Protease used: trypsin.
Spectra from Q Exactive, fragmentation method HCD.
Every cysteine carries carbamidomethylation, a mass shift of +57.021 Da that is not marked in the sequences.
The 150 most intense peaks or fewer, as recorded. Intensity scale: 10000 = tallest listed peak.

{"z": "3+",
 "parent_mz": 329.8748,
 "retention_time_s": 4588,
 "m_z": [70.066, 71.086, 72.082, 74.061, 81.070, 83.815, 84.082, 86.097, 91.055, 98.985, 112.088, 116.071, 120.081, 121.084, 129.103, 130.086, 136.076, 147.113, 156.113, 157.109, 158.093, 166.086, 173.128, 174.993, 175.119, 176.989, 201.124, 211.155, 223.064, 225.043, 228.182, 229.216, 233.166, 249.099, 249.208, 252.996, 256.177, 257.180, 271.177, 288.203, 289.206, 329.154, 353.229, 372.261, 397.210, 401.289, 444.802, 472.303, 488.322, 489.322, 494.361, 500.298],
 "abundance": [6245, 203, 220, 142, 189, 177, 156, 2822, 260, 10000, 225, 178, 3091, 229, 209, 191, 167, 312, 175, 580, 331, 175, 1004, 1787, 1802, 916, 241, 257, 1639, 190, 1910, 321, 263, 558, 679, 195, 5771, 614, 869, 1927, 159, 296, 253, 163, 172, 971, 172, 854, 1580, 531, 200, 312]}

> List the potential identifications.
RVPFSLLR
ID confidence: 0.99
Other contenders: nothing close

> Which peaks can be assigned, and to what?
70.066: immonium P
72.082: immonium V
86.097: immonium L/I
112.088: immonium R-NH3
120.081: immonium F
121.084: immonium F iso1
157.109: y1-H2O
158.093: y1-NH3
173.128: internal-SL-CO
175.119: y1
201.124: internal-SL
228.182: a2
256.177: b2
257.180: b2 iso1
271.177: y2-NH3
288.203: y2
289.206: y2 iso1
353.229: b3
401.289: y3
472.303: a4
488.322: y4
489.322: y4 iso1
500.298: b4

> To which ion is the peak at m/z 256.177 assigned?
m/z 256.177 is b2: the first 2 residues (RV), charge 1+.

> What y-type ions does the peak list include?
y1, y2, y3 and y4.

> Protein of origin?
Heat shock protein beta-1 (HSPB1, P04792), residues 5 to 12.